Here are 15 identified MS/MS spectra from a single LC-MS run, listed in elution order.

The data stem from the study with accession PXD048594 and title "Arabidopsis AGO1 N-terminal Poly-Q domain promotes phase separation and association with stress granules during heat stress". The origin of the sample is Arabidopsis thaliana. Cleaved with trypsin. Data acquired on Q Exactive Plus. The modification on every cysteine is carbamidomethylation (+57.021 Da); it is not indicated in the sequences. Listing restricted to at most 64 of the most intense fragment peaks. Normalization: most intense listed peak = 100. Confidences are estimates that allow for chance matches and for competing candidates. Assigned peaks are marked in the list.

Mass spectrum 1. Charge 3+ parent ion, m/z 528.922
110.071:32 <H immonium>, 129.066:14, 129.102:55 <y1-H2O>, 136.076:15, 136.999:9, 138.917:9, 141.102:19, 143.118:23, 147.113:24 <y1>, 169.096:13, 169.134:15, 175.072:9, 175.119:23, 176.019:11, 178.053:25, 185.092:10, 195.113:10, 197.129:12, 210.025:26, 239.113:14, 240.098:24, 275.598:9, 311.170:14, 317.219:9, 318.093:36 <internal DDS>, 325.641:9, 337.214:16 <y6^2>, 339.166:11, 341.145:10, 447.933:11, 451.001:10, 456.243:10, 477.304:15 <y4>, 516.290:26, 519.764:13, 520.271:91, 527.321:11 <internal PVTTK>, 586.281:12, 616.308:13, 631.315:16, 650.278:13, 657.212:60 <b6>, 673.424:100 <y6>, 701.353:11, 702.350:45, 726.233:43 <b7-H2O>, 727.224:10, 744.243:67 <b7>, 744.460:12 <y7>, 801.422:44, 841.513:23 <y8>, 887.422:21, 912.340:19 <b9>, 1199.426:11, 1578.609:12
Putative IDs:
1. HDDSSDSPAPVTTKK, 0.90

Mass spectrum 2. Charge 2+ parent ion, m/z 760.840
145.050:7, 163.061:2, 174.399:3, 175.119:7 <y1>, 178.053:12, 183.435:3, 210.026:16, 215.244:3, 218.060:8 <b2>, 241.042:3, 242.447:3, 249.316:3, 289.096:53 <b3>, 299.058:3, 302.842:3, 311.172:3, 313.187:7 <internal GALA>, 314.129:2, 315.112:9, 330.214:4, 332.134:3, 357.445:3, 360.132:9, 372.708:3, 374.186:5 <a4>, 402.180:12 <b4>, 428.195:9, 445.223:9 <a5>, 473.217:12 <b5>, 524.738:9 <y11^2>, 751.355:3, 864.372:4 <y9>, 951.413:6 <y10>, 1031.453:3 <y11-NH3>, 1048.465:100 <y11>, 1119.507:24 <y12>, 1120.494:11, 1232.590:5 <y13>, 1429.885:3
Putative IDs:
1. CGALAPSGTSSGANDR, 0.90
Taxon: Arabidopsis thaliana

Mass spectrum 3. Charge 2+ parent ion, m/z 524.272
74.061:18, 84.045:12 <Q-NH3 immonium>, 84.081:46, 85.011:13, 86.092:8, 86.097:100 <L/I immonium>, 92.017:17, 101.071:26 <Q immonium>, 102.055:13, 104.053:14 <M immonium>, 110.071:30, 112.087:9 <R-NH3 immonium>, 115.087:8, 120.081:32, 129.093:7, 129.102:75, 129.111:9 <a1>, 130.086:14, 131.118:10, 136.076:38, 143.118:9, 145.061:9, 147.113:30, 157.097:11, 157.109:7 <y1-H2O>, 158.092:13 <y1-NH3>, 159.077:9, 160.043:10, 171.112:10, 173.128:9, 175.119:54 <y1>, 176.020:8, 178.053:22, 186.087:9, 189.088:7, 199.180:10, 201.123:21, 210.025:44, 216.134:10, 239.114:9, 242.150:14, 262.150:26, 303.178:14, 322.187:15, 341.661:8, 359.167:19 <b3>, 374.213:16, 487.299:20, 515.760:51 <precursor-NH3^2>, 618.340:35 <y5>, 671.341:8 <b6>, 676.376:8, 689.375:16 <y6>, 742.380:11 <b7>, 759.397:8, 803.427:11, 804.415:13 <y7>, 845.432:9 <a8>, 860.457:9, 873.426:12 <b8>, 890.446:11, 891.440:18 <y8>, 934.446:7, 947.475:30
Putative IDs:
1. RSDAIQAMR, 0.99

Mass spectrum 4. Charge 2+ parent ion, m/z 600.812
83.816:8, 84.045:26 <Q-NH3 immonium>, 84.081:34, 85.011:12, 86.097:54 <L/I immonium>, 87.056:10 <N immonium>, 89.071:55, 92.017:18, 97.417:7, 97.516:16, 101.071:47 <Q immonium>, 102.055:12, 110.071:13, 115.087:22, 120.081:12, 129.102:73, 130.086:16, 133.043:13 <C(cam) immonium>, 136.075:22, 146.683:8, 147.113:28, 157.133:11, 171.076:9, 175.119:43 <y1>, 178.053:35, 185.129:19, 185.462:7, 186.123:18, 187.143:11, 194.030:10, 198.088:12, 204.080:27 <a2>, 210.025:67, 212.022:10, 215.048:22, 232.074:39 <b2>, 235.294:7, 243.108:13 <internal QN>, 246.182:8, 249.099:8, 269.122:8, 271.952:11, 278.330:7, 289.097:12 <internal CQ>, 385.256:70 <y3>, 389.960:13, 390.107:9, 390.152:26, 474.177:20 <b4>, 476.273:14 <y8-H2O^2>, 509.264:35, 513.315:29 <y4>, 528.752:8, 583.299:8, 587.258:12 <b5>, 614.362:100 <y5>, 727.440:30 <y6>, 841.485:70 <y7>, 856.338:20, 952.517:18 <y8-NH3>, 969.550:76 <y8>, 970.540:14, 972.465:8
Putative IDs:
1. ACQNITQPLR, 0.99

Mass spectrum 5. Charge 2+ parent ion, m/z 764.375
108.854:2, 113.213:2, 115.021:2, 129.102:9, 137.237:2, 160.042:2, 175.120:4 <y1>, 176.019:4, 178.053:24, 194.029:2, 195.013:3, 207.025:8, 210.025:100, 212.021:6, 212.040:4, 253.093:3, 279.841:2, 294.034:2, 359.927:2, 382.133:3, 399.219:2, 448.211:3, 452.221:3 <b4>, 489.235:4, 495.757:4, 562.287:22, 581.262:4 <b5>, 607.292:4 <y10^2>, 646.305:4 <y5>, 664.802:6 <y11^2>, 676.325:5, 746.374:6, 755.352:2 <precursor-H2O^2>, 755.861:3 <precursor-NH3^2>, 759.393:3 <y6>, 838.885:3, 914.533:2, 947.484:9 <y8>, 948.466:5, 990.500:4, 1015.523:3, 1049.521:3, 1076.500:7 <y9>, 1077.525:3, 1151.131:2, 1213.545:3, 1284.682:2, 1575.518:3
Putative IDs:
1. AKDHESTLEEVNR, 0.99

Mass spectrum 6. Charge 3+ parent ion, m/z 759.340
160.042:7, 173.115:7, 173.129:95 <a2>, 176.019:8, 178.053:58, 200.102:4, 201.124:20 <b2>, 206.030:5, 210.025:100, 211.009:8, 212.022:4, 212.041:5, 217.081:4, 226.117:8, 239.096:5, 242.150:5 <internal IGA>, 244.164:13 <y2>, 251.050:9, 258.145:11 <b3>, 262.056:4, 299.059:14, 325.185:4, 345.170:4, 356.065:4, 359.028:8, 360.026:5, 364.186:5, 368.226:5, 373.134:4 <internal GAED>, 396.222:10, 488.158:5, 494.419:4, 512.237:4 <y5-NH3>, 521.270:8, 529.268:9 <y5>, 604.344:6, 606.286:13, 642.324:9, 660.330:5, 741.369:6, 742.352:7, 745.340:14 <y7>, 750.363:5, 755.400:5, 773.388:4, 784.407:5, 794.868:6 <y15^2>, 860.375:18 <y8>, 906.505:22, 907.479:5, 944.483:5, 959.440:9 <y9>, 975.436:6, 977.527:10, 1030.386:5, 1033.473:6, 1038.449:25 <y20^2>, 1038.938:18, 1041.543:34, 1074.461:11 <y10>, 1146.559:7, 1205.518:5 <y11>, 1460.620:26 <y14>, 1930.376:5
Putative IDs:
1. SIGAEDDKPSAMDVDSENGNPK, 0.99

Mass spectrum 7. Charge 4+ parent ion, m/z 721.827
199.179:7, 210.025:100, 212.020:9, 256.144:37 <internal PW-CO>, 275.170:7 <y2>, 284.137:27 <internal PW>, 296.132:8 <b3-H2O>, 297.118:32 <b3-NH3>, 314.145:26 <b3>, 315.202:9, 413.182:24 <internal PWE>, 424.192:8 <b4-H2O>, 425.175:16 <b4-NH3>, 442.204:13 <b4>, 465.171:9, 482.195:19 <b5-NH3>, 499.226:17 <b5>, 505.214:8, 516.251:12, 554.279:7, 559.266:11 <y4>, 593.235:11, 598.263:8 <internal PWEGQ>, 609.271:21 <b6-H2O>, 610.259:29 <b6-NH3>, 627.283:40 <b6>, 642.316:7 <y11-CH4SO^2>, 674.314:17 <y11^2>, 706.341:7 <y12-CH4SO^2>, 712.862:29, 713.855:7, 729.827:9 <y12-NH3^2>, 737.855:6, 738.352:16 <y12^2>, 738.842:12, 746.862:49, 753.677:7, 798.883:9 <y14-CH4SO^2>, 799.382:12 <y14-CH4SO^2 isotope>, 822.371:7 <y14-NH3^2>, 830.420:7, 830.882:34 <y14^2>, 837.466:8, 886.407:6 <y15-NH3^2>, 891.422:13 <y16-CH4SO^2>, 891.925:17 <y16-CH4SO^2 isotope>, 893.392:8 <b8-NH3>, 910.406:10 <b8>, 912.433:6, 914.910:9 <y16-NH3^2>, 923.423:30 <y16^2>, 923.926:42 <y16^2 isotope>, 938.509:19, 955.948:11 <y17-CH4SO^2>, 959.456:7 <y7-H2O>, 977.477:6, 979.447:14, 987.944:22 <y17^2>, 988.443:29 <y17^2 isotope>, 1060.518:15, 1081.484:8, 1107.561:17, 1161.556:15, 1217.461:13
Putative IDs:
1. QGQQGQPWEGQGQQGQQGFRDM[Oxidation]HQK, 0.98

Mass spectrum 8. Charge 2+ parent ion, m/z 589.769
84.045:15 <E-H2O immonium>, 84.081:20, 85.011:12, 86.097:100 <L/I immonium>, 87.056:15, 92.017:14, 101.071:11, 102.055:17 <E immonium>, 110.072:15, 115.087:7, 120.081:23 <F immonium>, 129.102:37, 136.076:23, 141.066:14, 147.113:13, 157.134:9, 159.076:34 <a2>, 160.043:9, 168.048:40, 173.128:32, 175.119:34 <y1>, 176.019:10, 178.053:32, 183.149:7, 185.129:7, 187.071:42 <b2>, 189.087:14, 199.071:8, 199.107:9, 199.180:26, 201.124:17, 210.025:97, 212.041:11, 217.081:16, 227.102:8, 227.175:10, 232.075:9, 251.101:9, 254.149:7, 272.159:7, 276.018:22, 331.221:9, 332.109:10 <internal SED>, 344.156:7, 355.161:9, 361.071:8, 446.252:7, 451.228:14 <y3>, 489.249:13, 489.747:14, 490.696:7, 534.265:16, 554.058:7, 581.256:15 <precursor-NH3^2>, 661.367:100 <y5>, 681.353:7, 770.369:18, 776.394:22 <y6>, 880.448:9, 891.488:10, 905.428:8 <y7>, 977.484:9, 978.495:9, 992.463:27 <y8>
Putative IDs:
1. GESEDPIFER, 0.99

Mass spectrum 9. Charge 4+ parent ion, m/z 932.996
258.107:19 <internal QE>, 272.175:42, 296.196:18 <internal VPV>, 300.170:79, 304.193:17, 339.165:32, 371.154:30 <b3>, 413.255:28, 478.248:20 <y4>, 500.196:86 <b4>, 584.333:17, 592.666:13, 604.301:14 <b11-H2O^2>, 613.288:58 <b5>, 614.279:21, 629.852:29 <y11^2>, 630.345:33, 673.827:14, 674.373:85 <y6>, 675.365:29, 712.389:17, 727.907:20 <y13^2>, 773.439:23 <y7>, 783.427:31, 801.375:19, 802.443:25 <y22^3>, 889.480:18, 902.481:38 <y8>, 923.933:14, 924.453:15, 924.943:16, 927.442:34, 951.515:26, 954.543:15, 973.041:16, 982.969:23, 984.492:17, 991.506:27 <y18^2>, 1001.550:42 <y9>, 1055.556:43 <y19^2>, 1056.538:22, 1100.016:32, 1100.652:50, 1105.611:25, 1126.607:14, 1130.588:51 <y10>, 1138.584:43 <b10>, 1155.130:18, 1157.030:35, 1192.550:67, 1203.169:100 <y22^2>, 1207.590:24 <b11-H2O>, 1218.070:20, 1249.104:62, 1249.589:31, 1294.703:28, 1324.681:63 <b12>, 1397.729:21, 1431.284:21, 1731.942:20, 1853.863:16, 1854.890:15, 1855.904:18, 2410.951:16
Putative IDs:
1. [Acetyl]-AQEEIQKPTASVPVVKEETPAPVKEVEVPVTTEK, 0.90

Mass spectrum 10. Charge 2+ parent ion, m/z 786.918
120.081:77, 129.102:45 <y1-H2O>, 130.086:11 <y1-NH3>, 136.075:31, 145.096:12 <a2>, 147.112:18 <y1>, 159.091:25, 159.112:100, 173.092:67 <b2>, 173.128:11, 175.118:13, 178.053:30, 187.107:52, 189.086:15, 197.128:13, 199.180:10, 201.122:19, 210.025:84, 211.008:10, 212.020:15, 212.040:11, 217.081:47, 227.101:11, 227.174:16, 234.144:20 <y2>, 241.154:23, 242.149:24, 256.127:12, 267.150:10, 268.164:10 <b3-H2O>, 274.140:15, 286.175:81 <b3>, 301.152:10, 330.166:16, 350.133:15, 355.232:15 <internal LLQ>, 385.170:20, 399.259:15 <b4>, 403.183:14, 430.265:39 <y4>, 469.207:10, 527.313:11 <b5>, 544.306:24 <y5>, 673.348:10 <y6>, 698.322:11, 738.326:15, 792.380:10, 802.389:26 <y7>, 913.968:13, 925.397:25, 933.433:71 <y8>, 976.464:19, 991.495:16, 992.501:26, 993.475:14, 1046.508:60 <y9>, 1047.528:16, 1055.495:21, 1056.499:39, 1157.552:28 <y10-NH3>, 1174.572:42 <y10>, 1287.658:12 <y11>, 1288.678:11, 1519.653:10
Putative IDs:
1. TALLQIMEENPVSK, 0.99

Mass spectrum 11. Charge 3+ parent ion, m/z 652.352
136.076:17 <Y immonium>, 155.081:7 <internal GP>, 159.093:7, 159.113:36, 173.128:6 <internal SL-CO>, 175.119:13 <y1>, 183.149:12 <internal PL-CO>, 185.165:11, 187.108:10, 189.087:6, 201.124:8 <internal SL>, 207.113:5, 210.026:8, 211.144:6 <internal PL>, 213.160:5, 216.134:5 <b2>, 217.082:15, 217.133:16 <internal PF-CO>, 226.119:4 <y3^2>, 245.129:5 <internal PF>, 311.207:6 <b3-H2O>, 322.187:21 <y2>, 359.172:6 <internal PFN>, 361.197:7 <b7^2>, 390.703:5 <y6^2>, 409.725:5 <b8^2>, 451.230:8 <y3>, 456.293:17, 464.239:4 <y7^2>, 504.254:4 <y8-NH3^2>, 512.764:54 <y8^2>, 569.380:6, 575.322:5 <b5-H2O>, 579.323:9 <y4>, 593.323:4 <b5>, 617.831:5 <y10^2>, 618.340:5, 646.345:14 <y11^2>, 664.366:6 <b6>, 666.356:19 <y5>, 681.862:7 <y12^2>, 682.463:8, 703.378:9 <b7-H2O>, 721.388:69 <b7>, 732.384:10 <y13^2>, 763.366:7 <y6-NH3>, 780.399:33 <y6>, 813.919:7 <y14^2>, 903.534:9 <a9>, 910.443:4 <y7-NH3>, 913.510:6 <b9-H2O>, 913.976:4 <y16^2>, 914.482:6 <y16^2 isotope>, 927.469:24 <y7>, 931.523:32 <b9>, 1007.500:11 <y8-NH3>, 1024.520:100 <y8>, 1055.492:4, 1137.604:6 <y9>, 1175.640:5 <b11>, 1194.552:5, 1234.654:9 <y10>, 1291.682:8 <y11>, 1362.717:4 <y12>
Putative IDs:
1. KSLYTAGPLPFNSKEFR, 0.99

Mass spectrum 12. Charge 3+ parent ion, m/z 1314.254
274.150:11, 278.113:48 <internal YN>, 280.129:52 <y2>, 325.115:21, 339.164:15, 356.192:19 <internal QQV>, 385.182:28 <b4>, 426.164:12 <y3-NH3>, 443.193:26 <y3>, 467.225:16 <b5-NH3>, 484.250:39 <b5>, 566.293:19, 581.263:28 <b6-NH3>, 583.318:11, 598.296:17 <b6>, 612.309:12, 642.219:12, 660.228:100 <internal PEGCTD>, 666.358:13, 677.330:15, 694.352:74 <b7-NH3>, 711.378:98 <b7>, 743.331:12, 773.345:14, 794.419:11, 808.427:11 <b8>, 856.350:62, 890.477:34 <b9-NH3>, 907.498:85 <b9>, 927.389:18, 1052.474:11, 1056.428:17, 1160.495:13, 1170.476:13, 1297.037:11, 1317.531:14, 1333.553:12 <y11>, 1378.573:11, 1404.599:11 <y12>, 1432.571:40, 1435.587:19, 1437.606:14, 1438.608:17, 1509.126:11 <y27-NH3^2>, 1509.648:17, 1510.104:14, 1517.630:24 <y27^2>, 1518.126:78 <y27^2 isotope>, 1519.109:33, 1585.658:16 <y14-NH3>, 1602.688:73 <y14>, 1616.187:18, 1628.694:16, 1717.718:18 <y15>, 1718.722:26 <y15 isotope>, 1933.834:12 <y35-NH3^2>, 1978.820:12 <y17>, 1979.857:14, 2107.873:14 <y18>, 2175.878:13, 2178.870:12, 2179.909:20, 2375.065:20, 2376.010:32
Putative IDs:
1. GAQQVNLPVPEGCTDPVAENFDPTARSDDGTCVYNF, 0.90
Taxon: Arabidopsis thaliana

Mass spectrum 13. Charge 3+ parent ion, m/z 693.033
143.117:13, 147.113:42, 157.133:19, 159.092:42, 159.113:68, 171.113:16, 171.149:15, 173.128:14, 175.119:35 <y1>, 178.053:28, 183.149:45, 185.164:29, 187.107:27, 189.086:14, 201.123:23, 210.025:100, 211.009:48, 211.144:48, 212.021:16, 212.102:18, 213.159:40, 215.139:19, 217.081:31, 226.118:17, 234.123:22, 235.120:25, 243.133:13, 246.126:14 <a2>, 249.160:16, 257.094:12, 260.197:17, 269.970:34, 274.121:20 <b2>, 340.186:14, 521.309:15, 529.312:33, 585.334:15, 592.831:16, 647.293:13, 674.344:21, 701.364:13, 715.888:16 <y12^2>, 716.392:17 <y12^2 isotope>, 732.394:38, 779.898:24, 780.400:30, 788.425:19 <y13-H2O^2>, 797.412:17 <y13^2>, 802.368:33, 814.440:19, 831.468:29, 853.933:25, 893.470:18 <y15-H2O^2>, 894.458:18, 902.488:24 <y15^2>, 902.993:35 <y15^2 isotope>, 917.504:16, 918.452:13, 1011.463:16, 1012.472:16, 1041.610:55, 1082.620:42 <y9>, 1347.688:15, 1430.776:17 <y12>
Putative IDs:
1. LCPLYPHNPEVLLNELR, 0.90

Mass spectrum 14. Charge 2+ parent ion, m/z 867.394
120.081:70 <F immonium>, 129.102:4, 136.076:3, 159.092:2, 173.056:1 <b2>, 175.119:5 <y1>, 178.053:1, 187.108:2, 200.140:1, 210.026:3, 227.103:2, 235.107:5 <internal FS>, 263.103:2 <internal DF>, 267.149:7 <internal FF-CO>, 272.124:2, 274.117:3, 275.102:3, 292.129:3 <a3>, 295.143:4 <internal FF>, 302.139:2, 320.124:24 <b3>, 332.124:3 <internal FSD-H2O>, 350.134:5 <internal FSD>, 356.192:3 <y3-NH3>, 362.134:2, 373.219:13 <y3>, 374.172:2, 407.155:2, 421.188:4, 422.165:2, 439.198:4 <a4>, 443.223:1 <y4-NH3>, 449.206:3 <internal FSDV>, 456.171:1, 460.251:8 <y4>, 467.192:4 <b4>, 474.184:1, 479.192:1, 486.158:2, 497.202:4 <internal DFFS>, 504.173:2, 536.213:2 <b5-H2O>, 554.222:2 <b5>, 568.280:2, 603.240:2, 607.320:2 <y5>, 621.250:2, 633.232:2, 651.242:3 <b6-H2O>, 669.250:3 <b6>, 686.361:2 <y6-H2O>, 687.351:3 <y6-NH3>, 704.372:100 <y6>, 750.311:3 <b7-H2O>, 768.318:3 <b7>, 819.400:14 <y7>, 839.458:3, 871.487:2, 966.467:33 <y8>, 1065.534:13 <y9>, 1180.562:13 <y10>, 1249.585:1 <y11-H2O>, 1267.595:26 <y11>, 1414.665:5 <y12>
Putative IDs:
1. GDFFSDVFDPFSPTR, 0.99
Taxon: Arabidopsis thaliana

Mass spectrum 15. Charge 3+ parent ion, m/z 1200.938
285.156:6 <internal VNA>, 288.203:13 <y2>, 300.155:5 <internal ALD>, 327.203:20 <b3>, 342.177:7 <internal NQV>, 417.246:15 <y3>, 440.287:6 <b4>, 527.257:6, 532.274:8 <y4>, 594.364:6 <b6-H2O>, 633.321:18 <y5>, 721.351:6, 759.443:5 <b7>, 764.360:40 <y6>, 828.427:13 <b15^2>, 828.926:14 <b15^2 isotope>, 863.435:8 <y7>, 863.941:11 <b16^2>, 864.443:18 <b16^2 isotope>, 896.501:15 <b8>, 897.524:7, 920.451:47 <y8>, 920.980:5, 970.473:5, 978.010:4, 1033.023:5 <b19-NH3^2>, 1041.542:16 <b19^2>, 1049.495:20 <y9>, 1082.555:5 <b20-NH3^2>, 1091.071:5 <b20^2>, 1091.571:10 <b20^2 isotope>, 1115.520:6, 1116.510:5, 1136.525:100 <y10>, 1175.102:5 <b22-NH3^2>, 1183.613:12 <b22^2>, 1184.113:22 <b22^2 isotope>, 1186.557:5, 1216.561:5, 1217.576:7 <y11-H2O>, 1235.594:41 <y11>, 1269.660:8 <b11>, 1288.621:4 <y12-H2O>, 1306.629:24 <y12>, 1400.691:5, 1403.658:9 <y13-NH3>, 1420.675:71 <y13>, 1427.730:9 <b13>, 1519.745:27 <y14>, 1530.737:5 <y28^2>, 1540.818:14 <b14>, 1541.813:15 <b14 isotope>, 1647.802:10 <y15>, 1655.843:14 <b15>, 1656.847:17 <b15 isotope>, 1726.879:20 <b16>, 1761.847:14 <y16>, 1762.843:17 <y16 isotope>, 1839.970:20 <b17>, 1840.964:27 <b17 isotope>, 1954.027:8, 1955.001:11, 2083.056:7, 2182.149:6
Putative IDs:
1. VVQLTAFHPFESALDALNQVNAVSEGVMTDELR, 0.99